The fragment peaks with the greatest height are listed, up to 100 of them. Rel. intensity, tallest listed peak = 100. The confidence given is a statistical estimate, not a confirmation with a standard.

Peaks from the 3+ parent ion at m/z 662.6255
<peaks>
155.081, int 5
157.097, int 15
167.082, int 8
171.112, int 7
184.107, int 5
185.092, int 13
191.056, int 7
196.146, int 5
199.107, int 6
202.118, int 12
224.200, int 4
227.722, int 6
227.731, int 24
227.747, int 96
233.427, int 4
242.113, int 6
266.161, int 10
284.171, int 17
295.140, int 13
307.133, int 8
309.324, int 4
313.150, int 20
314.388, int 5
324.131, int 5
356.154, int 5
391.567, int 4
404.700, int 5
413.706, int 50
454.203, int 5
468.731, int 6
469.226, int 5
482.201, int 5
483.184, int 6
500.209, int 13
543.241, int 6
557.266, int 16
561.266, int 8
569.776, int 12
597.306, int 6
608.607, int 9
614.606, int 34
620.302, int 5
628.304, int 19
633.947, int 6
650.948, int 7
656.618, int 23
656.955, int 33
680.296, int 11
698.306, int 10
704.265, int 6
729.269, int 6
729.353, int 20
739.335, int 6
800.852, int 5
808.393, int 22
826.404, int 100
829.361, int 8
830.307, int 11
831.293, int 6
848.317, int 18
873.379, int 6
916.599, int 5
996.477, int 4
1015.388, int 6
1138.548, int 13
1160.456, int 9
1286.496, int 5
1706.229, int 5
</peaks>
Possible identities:
1. SGPSGNSC(cam)TPSQPTASGEHK	98%
Mods: carbamidomethylation on C8
Formula: C78H124N26O33S
Calculated monoisotopic mass: 1984.8545 Da
Share of listed intensity explained: 67%
Cleavages seen: 12 of 19
Neutral mass: 1984.855 Da
Peak annotations: 155.08: GP internal; 157.10: PS-CO internal; 167.08: PS-H2O internal; 171.11: TP-CO internal; 185.09: PS internal; 199.11: TP internal; 242.11: b3+; 266.16: y2-H2O+; 284.17: y2+; 295.14: PSQ-H2O internal; 313.15: PSQ internal; 324.13: GEH internal; 356.15: PSGN internal; 404.70: y8-H2O++; 413.71: y8++; 468.73: y9-H2O++; 469.23: y9-NH3++; 482.20: b6-H2O+; 483.18: b6-NH3+; 500.21: b6+; 543.24: PTASGE internal; 557.27: y5+; 561.27: y11-NH3++; 569.78: y11++; 614.61: y18+++; 620.30: y12++; 628.30: y6+; 656.62: prec-H2O+++; 656.96: prec-NH3+++; 729.35: y7+; 800.85: y15++; 808.39: y8-H2O+; 826.40: y8+; 829.36: y16++; 830.31: b9-H2O+; 831.29: b9-NH3+; 848.32: b9+; 1138.55: y11+; 1160.46: b12+

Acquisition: Digestion protease: trypsin. Fragmentation | HCD.